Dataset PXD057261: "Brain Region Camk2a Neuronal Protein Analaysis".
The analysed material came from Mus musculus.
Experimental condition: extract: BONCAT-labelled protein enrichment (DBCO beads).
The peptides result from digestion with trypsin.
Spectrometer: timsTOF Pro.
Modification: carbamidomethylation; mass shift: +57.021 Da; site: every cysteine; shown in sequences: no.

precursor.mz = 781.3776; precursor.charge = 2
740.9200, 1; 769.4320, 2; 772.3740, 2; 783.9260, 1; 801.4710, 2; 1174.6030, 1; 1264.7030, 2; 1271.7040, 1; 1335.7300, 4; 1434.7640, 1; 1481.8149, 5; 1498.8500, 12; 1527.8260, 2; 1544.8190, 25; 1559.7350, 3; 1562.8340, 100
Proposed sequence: EYEEEIHSLKER
How sure: uncertain
Neutral mass: 1560.741 Da
Marked peaks: y(6) at 769.4320, precursor-H2O++ at 772.3740